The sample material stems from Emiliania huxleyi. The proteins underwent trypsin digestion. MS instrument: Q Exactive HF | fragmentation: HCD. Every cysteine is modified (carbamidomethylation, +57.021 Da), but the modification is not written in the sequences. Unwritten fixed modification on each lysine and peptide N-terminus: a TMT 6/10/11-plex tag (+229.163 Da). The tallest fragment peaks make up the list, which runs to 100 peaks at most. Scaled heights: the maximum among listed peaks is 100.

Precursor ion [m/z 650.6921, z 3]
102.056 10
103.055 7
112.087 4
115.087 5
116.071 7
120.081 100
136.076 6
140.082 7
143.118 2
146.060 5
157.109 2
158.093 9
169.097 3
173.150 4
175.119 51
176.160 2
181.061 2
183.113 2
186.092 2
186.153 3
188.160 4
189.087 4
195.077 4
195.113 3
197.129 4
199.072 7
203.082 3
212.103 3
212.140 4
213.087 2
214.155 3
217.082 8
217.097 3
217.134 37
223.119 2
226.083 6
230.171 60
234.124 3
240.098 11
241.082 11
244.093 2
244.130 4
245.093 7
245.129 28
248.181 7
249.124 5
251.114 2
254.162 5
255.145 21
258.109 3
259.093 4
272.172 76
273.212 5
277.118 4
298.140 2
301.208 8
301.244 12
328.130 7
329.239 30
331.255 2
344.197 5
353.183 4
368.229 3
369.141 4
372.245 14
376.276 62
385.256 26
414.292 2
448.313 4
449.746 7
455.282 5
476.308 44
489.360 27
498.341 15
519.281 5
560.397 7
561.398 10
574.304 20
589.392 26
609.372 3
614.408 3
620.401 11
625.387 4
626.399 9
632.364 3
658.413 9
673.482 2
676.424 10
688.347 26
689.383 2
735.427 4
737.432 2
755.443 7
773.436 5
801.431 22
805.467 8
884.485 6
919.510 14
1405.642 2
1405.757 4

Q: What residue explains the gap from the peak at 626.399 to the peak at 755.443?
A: With a residue mass of 129.043, glutamate (E) matches the gap of 129.044.

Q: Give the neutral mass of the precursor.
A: 1949.054 Da. Working: subtract the proton mass 1.00728 from the m/z, then multiply by 3.

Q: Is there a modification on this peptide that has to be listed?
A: No.

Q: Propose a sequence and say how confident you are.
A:
* VFISENFEEQLLPR, 99%

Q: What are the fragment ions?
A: 120.081 is imm. F, 272.172 is y2, 230.171 is intact tag, 175.119 is y1, 476.308 is b2, 329.239 is b1, 589.392 is b3, 385.256 is y3, 255.145 is y2-NH3, 498.341 is y4, 919.510 is b6, 301.244 is a1, 241.082 is internal EE-H2O, 240.098 is internal EQ-H2O, 561.398 is a3, 102.056 is imm. E, 676.424 is b4, 626.399 is y5, 158.093 is y1-NH3, 658.413 is b4-H2O, 805.467 is b5, 217.082 is internal SE, 199.072 is internal SE-H2O, 755.443 is y6, 226.083 is internal EN-H2O, 884.485 is y7, 249.124 is internal FE-CO, 254.162 is y2-H2O, 277.118 is internal FE, 448.313 is a2, 189.087 is internal SE-CO, 259.093 is internal EE, 112.087 is imm. R-NH3, 258.109 is internal EQ, 609.372 is y5-NH3, 368.229 is y3-NH3, 157.109 is y1-H2O, 244.093 is internal EN, 737.432 is y6-H2O

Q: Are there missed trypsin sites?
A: None.

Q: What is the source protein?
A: Histidine kinase/HSP90-like ATPase domain-containing protein (EHUX00137_LOCUS12267, A0A7S3W7M8), residues 402 to 415; it is shared, with other genes numbering 1.

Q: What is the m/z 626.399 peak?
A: The ion at m/z 626.399 is y5, corresponding to the last 5 residues (QLLPR), charge 1+.